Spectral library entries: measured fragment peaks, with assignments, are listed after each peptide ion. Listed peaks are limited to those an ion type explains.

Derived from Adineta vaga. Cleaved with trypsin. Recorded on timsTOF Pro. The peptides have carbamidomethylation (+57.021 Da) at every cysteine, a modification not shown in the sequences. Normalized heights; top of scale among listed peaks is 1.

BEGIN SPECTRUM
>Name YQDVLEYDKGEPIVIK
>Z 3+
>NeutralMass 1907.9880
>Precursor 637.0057
m/z       Relative  Ion
275.103   0.194     b2-17
292.131   0.207     b2
359.267   0.345     y3
407.157   0.603     b3
457.230   0.135     int. DVLE
569.409   0.351     y5
631.328   0.202     p-17^3
631.661   0.274     p-17^3 M+1
751.926   0.220     y13^2
755.469   0.405     y7
809.444   1.000     y14^2
864.957   0.811     y15-17^2
873.471   0.366     y15^2
873.975   0.469     y15^2 M+1
883.570   0.281     y8
998.594   0.275     y9
1161.648  0.198     y10
END SPECTRUM
Chance of being right: 98%

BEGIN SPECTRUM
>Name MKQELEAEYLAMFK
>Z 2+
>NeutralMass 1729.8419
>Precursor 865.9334
m/z       Relative  Ion
258.108   0.198     int. QE
260.140   0.295     b2
371.190   0.154     int. QEL
388.201   0.454     b3
425.225   0.164     y3
496.262   0.523     y4
500.217   0.145     b4-17
517.244   0.439     b4
609.344   0.416     y5
630.329   0.716     b5
653.822   0.173     b11^2
727.354   0.231     y12-18^2
727.857   0.676     y12-17^2
736.352   0.186     y12^2
759.370   0.562     b6
772.408   0.686     y6
800.411   0.810     y13^2
830.412   0.141     b7
857.422   0.369     p-17^2
901.455   0.308     y7
959.452   0.235     b8
972.485   0.821     y8
1101.530  1.000     y9
1122.505  0.150     b9
1214.613  0.214     y10
1235.601  0.129     b10
1306.635  0.143     b11
END SPECTRUM
Chance of being right: 99%

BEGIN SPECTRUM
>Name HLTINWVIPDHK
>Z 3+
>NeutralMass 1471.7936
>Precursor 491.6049
m/z       Relative  Ion
251.152   0.154     b2
253.093   0.083     int. DH
266.161   0.104     y2-18
284.172   0.395     y2
350.147   0.300     int. PDH
352.200   0.210     b3
399.199   0.080     y3
447.271   0.150     b4-18
463.233   0.086     int. IPDH
465.283   0.192     b4
478.244   0.221     y4-18
496.253   1.000     y4
551.332   0.098     a5
562.307   0.091     b5-17
579.327   0.801     b5
591.325   0.127     y5-18
609.340   0.766     y5
708.401   0.148     y6
737.407   0.188     a6
747.395   0.095     b6-18
765.404   0.608     b6
864.476   0.205     b7
END SPECTRUM
Chance of being right: 99%